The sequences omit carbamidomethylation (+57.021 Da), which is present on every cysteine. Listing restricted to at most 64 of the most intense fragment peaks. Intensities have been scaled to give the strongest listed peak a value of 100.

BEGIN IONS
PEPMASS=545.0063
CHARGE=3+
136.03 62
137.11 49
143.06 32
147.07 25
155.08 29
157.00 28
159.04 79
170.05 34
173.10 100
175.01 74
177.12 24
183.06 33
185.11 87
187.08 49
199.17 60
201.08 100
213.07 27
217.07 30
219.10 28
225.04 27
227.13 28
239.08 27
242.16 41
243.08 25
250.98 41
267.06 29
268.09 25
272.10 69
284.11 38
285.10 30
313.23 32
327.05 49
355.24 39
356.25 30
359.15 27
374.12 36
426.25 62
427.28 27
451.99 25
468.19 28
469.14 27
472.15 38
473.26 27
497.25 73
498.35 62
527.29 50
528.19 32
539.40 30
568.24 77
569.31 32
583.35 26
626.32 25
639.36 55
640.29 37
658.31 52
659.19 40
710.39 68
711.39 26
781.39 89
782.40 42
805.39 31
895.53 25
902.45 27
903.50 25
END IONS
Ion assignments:
m/z 185.11: y1
m/z 284.11: y2
m/z 355.24: y3
m/z 426.25: y4
m/z 497.25: y5
m/z 639.36: y7
m/z 710.39: y8
m/z 781.39: y9
m/z 201.08: b2
m/z 272.10: b3
m/z 626.32: b7
m/z 267.06: y2-NH3
m/z 183.06: b2-H2O
m/z 173.10: a2
m/z 568.24: y6 or y13^2
m/z 711.39: y8 13C
m/z 782.40: y9 13C
Best candidate: SLALLGALLAAAAAAAVR(+10)
Confidence: 99%
Mods: a heavy SILAC label on R18 | Chemical formula: C67[13C]6H131N17[15N]4O20 | Precursor error: +0.5 ppm | Share of listed intensity explained: 38% | Species: Homo sapiens | Measured neutral mass: 1631.997 Da

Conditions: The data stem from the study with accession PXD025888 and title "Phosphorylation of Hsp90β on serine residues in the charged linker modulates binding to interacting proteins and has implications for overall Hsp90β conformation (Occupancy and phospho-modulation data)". The sample was prepared from Homo sapiens. The spectra were recorded on Orbitrap Fusion. Expect fragment mass errors of up to 0.5 m/z.